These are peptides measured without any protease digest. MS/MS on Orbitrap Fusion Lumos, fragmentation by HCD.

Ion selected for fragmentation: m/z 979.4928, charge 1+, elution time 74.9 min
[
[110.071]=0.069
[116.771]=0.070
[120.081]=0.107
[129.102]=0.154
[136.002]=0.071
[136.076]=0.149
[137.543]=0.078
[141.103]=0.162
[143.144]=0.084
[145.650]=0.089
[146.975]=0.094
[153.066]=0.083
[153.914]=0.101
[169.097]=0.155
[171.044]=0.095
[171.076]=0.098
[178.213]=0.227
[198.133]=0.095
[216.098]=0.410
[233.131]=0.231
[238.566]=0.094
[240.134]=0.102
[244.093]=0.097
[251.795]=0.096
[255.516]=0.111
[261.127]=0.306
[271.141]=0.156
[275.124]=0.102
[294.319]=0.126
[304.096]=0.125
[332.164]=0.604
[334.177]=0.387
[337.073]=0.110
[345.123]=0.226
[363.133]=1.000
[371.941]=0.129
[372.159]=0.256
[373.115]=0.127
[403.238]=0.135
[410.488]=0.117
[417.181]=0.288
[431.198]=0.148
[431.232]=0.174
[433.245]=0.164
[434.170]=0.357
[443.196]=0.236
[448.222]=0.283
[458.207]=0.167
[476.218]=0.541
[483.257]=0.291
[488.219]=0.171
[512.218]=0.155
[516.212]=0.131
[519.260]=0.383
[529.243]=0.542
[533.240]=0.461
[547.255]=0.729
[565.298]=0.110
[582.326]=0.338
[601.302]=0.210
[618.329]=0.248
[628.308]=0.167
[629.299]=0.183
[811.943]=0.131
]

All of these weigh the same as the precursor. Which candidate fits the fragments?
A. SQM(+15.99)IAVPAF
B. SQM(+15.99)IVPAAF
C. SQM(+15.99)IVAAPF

Answer: A, SQM(+15.99)IAVPAF. Series b and y, matched ions: 6 for A, 3 for B and 4 for C.

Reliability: 0.99
Interpreted peaks: 334.177 is y3 | 433.245 is y4 | 216.098 is b2 | 363.133 is b3 | 476.218 is b4 | 547.255 is b5 | 458.207 is b4-H2O | 483.257 is b5-CH4SO | 529.243 is b5-H2O | 582.326 is b6-CH4SO | 628.308 is b6-H2O | 629.299 is b6-NH3 | 448.222 is a4 | 519.260 is a5 | 332.164 is internal M(+15.99)IA | 431.232 is internal M(+15.99)IAV | 120.081 is immonium F